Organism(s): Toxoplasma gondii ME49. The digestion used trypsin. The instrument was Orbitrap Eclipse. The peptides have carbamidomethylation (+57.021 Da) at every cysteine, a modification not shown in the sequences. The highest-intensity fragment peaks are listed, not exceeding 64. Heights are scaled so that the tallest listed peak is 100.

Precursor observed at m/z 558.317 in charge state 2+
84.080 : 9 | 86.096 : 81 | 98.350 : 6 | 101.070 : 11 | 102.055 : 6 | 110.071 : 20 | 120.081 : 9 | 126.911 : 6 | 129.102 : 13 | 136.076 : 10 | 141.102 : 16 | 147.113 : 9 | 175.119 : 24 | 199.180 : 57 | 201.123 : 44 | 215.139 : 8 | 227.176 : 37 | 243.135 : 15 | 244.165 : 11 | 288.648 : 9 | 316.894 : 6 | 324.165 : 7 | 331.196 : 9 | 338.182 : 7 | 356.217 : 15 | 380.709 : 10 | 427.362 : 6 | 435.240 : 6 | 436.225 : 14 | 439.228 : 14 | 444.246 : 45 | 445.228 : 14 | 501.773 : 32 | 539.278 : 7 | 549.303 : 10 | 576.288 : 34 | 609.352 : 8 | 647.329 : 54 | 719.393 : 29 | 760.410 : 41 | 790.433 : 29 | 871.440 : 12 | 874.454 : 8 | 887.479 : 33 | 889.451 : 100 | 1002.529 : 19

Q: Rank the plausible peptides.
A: LLELAHTYR
Estimated probability: 0.99
Runners-up: none found

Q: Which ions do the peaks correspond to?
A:
86.096,immonium L/I
102.055,immonium E
110.071,immonium H
136.076,immonium Y
175.119,y1
199.180,a2
215.139,internal LE-CO
227.176,b2
243.135,internal LE
288.648,y4(2+)
324.165,y5(2+)
338.182,y2
356.217,b3
380.709,y6(2+)
436.225,y7-H2O(2+)
439.228,y3
445.228,y7(2+)
501.773,y8(2+)
549.303,precursor-H2O(2+)
576.288,y4
647.329,y5
760.410,y6
871.440,y7-H2O
889.451,y7
1002.529,y8

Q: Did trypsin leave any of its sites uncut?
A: No, none.

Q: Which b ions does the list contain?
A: b2 and b3.

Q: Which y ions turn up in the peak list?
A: y1, y2, y3, y4, y5, y6, y7 and y8.